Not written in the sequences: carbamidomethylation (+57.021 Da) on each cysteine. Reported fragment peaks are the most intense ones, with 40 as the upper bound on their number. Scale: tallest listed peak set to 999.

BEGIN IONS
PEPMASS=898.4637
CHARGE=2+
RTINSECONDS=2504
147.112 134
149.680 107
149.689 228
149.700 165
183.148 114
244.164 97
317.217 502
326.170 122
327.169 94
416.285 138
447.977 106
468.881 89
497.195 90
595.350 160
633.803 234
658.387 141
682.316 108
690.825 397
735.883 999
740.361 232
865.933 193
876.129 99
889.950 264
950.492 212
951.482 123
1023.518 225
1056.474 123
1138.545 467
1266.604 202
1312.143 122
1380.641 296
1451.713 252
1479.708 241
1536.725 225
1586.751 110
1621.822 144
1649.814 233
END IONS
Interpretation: (+26.02)-LADLRGQNEDQNVGIK
Match probability: 55%
Alternative assignments: anything else (45%)
Precursor neutral mass: 1794.913 Da
Ions assigned:
147.11 y1
317.22 y3
416.29 y4
658.39 y6
735.88 y13++
326.17 b3
595.35 b5
1023.52 b9
1138.55 b10
1266.60 b11
633.80 b11++
1380.64 b12
690.83 b12++
1479.71 b13
740.36 b13++
1536.73 b14
1649.81 b15
682.32 b12-NH3++
183.15 a2
1451.71 a13
1621.82 a15
889.95 prec-NH3++

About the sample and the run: The digestion used trypsin. Instrument: Orbitrap Fusion Lumos (fragmentation by HCD).